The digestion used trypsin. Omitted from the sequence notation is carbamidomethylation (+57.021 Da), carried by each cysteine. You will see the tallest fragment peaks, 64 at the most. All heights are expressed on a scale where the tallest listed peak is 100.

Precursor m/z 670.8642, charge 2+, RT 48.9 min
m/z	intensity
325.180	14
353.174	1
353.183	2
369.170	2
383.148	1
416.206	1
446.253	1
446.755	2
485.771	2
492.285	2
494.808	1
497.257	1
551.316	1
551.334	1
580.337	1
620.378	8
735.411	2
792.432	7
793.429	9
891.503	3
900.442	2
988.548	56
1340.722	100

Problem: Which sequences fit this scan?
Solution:
* [Gln->pyro-Glu]-QAGIPVGDKFIGR, 0.99

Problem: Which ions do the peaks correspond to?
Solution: b4 353.183 | y8²⁺ 446.253 | y9-H2O²⁺ 485.771 | y4 492.285 | y10²⁺ 551.316 | y5 620.378 | y6 735.411 | y7 792.432 | y8 891.503 | y9 988.548 | precursor 1340.722

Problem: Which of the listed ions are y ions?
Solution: y4, y5, y6, y7, y8, y9 and y10.

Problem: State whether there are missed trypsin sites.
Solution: Missed after K9; count 1.

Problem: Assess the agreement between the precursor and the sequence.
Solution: That is an error of -8.2 ppm, since the calculated m/z is 670.8697.